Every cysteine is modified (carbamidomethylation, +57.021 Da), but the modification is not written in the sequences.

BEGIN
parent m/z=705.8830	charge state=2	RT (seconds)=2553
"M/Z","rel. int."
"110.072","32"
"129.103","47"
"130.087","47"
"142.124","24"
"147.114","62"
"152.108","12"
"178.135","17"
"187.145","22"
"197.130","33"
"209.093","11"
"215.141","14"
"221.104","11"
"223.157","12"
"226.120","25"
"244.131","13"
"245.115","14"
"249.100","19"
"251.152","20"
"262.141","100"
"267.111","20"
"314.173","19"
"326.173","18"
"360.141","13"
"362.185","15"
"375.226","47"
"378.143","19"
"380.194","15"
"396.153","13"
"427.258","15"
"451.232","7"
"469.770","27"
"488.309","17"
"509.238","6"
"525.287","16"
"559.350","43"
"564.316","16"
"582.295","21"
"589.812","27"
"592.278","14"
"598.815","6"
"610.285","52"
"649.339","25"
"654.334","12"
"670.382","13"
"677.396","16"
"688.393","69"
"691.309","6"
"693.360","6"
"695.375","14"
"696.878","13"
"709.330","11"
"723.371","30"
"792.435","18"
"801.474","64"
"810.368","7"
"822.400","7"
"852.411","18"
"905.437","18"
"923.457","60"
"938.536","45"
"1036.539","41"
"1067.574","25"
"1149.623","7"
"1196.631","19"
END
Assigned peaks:
- 147.114: y1
- 262.141: y2
- 375.226: y3
- 488.309: y4
- 559.350: y5
- 688.393: y6
- 801.474: y7
- 938.536: y8
- 469.770: y8^2
- 1067.574: y9
- 1196.631: y10
- 598.815: y10^2
- 649.339: y11^2
- 215.141: b2
- 610.285: b5
- 723.371: b6
- 362.185: b6^2
- 852.411: b7
- 923.457: b8
- 1036.539: b9
- 1149.623: b10
- 129.103: y1-H2O
- 130.087: y1-NH3
- 244.131: y2-H2O
- 245.115: y2-NH3
- 670.382: y6-H2O
- 525.287: y9-H2O^2
- 589.812: y10-H2O^2
- 197.130: b2-H2O
- 326.173: b3-H2O
- 592.278: b5-H2O
- 905.437: b8-H2O
- 187.145: a2
- 582.295: a5
- 695.375: a6
- 696.878: precursor-H2O^2
- 223.157: internal HI-CO
- 249.100: internal EH-H2O
- 251.152: internal HI
- 267.111: internal EH
- 314.173: internal IEA
- 360.141: internal TQ[Deamidated]E
- 378.143: internal Q[Deamidated]EH-H2O
- 380.194: internal EHI
- 396.153: internal Q[Deamidated]EH
- 427.258: internal IEAL
- 451.232: internal HIEA
- 509.238: internal Q[Deamidated]EHI
- 110.072: Imm-H
Shortlist:
#1 LTQ[Deamidated]EHIEALLDK, probability 99%
Modified residues: deamidation on Q3 | Monoisotopic mass: 1409.7402 Da | Share of listed intensity explained: 87% | Bonds covered: 11 of 11 | Source protein: Serine/threonine-protein kinase B-raf (BRAF, P15056) | Residues the ladder does not order: none

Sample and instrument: Organism: Homo sapiens. Enzyme used for proteolysis: trypsin. Precursor fragmentation: HCD.